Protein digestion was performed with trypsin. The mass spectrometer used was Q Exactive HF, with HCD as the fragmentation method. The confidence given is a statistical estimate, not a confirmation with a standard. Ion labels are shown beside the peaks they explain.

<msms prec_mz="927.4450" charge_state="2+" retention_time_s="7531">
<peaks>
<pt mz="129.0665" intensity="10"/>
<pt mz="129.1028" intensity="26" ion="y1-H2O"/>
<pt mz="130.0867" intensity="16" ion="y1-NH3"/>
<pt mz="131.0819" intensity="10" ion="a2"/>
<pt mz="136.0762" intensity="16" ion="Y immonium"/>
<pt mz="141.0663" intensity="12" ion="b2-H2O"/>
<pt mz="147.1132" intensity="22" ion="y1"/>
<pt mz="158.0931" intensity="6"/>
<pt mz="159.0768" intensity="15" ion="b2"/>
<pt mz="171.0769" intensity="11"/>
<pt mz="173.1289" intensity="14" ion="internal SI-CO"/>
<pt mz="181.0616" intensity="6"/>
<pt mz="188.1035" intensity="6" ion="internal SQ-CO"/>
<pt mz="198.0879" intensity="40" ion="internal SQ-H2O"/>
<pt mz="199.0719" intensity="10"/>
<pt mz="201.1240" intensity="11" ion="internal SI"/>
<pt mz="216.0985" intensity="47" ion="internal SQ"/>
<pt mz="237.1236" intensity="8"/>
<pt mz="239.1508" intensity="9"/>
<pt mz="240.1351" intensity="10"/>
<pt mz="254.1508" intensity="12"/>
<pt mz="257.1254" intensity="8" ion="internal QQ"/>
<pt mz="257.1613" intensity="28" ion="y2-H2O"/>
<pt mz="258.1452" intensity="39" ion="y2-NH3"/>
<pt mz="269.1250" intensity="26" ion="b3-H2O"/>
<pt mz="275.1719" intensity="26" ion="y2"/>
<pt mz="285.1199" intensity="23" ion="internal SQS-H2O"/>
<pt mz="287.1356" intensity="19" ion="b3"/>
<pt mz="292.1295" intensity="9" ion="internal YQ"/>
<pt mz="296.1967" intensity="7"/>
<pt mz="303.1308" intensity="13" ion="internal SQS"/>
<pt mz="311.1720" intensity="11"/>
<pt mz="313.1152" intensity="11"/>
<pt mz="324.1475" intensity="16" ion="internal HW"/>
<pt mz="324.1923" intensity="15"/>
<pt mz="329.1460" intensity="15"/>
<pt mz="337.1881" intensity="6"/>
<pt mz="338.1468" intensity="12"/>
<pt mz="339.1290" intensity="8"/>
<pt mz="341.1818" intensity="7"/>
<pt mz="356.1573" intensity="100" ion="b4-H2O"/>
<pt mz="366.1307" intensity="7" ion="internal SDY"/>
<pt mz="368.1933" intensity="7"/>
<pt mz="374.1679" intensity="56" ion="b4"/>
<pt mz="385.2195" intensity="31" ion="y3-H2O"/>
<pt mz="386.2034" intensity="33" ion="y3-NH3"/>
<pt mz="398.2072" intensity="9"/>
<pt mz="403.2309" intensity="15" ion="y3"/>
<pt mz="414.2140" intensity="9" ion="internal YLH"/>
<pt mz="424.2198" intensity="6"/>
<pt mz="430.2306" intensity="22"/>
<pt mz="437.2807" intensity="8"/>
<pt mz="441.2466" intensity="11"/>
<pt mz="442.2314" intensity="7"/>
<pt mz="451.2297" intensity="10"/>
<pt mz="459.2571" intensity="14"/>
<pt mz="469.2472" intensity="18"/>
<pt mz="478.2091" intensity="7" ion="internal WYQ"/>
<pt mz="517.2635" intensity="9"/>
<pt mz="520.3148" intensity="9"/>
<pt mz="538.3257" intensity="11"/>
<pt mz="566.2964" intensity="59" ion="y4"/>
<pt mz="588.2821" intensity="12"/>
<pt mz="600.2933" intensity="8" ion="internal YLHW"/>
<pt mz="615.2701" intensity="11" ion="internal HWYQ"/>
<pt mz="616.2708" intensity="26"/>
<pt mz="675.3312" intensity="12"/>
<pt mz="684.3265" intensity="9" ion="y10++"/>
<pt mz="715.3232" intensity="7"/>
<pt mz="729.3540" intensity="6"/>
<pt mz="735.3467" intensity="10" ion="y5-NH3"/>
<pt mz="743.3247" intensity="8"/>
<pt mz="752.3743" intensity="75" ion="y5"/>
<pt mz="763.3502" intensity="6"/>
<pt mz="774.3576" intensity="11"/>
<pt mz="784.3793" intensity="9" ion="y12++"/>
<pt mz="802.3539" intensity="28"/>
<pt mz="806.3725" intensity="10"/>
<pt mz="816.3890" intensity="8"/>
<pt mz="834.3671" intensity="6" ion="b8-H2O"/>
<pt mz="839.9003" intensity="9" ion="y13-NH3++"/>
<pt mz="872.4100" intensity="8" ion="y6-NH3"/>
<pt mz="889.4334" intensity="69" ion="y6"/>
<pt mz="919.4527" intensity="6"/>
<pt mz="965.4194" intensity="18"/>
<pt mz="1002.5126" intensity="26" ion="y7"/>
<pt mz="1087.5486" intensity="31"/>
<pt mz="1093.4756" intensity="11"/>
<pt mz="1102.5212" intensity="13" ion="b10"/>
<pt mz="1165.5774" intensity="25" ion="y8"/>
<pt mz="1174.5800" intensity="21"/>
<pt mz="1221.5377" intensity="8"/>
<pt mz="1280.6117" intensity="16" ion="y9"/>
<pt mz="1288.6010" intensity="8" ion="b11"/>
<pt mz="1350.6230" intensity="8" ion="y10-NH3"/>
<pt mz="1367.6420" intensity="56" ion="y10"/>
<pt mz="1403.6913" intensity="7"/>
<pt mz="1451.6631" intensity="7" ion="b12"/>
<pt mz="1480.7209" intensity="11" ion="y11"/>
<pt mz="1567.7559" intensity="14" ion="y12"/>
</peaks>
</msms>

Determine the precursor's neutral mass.
Neutral mass: 1852.875 Da; formula: (m/z − 1.00728) × 2.

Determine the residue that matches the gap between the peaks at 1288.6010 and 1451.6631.
It works out to 163.0621, which fits tyrosine (Y) (residue mass 163.0633).

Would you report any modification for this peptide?
None to report.

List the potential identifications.
- ASQSISDYLHWYQQK 0.99

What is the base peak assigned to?
m/z: 356.1573 | Ion: b4-H2O | Description: the first 4 residues (ASQS), charge 1+ after loss of water